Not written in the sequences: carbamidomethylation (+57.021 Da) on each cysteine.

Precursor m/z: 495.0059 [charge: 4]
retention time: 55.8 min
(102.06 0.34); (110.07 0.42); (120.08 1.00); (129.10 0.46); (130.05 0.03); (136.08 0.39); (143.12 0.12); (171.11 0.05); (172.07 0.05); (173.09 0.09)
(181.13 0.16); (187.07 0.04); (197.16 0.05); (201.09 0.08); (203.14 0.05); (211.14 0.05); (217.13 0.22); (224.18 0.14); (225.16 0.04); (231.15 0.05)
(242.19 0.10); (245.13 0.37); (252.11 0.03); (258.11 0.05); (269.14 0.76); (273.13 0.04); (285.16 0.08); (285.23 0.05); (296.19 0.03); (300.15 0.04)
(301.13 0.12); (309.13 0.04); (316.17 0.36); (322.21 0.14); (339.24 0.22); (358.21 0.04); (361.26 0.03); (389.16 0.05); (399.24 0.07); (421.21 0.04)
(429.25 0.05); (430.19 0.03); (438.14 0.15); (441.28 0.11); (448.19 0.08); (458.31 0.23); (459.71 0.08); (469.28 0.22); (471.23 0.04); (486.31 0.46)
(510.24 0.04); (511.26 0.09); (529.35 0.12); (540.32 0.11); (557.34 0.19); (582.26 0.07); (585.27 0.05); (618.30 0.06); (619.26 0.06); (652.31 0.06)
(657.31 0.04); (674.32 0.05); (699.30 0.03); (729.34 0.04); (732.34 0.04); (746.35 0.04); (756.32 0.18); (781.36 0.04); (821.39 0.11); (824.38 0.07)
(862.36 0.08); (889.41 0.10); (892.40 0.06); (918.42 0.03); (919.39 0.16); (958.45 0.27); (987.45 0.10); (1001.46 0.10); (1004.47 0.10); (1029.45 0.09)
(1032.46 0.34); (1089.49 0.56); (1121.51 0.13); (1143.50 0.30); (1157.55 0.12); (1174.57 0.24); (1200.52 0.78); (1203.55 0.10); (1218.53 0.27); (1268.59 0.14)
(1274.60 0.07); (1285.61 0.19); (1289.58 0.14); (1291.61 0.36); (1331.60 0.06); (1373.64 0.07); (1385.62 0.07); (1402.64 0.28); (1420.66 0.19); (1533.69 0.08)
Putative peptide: KLPFAEGLYHFYHNGLA - high
Monoisotopic mass: 1975.9945 Da
Backbone bonds with an ion: 11 of 16
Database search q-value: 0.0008
Measured neutral mass: 1975.994 Da
Residues the ladder does not order: K1-L2, G7-L8, H13-G15, L16-A17
Assigned peaks:
imm F: 120.08
b4+: 486.31
imm H: 110.07
imm Y: 136.08
internal PFA: 316.17
y11+: 1291.61
imm E: 102.06
y12-H2O+: 1402.64
y8+: 958.45
a4+: 458.31
b4-NH3+: 469.28
b3+: 339.24
b5+: 557.34
y12+: 1420.66
b2-H2O+: 224.18
b3-NH3+: 322.21
y9+: 1121.51
a5+: 529.35
y7+: 821.39
b5-NH3+: 540.32
b2+: 242.19
y5+: 511.26
internal YHF: 448.19
y11-NH3+: 1274.60
y6+: 674.32
internal LPFA: 429.25
y2+: 203.14
internal AEG: 258.11
y6-NH3+: 657.31
b2-NH3+: 225.16
internal EGL: 300.15
internal HNG: 309.13
y13++: 746.35
internal LPF: 358.21

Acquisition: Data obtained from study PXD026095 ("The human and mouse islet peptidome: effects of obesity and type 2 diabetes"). The study covers Homo sapiens and Mus musculus. Digestion enzyme: none used. Analysis was carried out on Q Exactive.